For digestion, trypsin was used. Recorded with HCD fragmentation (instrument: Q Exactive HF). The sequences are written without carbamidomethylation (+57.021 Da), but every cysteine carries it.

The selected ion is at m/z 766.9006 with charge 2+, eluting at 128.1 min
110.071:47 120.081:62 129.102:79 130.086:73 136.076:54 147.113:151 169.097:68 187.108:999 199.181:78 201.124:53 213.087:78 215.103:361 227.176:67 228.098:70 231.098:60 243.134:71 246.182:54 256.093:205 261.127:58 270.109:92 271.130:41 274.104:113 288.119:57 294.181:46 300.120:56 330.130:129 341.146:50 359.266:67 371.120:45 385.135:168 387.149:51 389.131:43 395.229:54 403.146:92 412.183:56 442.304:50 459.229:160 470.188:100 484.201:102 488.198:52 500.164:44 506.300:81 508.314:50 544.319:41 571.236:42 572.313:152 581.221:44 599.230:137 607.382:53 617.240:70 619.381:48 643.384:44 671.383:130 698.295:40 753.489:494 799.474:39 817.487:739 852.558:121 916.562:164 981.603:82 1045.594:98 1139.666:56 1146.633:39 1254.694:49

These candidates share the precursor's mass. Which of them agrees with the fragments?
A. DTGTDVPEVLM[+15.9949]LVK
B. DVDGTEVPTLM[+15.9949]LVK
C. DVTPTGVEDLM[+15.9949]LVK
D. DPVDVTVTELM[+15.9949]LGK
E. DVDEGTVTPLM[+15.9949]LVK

Final answer: B, DVDGTEVPTLM[+15.9949]LVK. Counting the matched b and y ions gives 6 for A, 14 for B, 6 for C, 2 for D and 10 for E.

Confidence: 99%
Fragment ions:
129.102 → y1-H2O
130.086 → y1-NH3
147.113 → y1
187.108 → a2
213.087 → internal-TE-H2O
215.103 → b2
231.098 → internal-TE
246.182 → y2
256.093 → internal-DGT-H2O
261.127 → internal-LM[+15.9949]
270.109 → internal-GTE-H2O
274.104 → internal-DGT
288.119 → internal-GTE
330.130 → b3
359.266 → y3
387.149 → b4
403.146 → internal-DGTE
442.304 → y4-CH4SO
459.229 → internal-PTLM[+15.9949]
470.188 → b5-H2O
488.198 → b5
506.300 → y4
572.313 → internal-PTLM[+15.9949]L
599.230 → b6-H2O
617.240 → b6
619.381 → y5
671.383 → internal-PTLM[+15.9949]LV
698.295 → b7-H2O
753.489 → y7-CH4SO
799.474 → y7-H2O
817.487 → y7
852.558 → y8-CH4SO
916.562 → y8
981.603 → y9-CH4SO
1045.594 → y9
1139.666 → y11-CH4SO
1146.633 → y10
1254.694 → y12-CH4SO